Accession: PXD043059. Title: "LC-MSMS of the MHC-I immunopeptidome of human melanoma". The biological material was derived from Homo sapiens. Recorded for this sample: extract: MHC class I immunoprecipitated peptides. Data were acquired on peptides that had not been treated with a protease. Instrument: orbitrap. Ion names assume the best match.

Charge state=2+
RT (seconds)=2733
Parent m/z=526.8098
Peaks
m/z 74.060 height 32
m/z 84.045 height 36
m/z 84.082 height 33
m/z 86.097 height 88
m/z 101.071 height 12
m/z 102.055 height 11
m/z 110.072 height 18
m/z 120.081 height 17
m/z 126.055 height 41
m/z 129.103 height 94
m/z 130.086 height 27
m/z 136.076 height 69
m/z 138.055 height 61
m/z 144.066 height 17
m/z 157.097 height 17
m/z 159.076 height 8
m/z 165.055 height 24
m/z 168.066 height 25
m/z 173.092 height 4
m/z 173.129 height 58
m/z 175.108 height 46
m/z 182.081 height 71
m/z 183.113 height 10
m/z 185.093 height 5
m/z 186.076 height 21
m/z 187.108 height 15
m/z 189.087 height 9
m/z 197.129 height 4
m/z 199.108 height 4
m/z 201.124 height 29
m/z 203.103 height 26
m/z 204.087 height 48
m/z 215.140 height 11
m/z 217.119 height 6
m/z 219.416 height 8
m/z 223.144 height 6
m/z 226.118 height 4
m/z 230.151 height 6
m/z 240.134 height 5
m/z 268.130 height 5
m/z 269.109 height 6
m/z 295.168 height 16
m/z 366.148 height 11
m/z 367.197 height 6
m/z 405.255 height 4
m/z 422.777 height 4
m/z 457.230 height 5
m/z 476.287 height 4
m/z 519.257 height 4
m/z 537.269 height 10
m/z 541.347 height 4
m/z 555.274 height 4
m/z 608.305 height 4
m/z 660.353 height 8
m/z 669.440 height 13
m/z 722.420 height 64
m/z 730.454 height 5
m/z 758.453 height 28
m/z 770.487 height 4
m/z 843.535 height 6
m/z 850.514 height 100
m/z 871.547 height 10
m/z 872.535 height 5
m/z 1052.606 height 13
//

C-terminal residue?
That is tyrosine (Y).

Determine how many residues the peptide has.
9 residues in total.

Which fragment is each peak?
ion	m/z
y1 +Y	182.081
y2 +L	295.168
y6	722.420
y7 +K	850.514
y8^2 +T	476.287
b2 +TT	203.103
b7	758.453
b8 +L	871.547
b2-18	185.093
a1	74.060
a2	175.108
a7	730.454
precursor	1052.606
internal TK	230.151
imm. K-17	84.082
imm. L/I	86.097
imm. Y	136.076

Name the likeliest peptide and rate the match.
TTKSRLALY (prob. 0.99)

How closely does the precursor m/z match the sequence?
Calculated m/z: 526.8086; error: +2.3 ppm.

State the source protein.
Interferon-induced protein with tetratricopeptide repeats 5 (IFIT5, Q13325), residues 46 to 54.